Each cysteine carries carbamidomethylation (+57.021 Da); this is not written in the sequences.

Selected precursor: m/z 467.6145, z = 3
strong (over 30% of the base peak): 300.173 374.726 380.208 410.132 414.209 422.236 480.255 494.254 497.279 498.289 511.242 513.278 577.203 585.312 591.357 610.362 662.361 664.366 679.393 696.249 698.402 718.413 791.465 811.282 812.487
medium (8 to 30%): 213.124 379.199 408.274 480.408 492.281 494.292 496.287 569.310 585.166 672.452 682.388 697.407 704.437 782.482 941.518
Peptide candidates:
1) KRPDLSIVIMTK, almost certain
Elemental formula: C62H113N17O17S; Share of listed intensity explained: 33%
Peak assignments: y3 (379.199), b4-NH3 (480.255), y4 (492.281), b4 (497.279), y5 (591.357), b5 (610.362), b6-H2O (679.393), b6 (697.407), y6 (704.437), y7 (791.465)

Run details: The sample under study is from Flavobacterium johnsoniae. The digest was prepared with trypsin. Spectrometer: timsTOF Pro.